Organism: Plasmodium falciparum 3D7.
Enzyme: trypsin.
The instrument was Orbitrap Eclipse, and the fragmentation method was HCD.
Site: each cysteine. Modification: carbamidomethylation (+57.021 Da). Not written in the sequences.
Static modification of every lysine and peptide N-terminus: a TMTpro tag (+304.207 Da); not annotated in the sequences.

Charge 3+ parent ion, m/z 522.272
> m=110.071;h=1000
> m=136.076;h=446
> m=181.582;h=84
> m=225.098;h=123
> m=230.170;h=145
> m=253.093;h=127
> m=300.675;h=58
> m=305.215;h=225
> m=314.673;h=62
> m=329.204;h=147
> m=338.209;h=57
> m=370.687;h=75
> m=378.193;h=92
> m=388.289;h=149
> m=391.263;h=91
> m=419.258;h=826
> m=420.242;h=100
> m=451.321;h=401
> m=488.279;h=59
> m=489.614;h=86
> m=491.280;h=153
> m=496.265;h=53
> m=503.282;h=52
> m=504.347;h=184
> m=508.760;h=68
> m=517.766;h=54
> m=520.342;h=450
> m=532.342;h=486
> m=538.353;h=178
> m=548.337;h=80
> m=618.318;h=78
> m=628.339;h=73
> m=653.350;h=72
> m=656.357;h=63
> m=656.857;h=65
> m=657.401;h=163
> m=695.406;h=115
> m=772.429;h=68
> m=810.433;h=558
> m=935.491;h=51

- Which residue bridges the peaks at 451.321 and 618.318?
  With a residue mass of 166.998, serine (S) with phosphorylation matches the gap of 166.997.

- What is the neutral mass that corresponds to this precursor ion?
  1563.794 Da, calculated as (m/z − 1.00728) × 3.

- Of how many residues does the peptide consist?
  Number of residues: 7.

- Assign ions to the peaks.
  451.32 y1
618.32 y2
378.19 y3^2
419.26 b1
532.34 b2
695.41 b3
810.43 b4
520.34 y2-H3PO4
657.40 y3-H3PO4
329.20 y3-H3PO4^2
772.43 y4-H3PO4
935.49 y5-H3PO4
508.76 b6-H3PO4^2
391.26 a1
504.35 a2
489.61 prec-H3PO4^3
225.10 DH-CO internal
253.09 DH internal
110.07 imm H
136.08 imm Y
305.22 tag ion

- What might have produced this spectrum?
  NIYDHS(+79.97)K
Match probability: 99%

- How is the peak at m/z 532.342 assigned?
  The identity of the m/z 532.342 peak is b2: the first 2 residues (NI), charge 1+.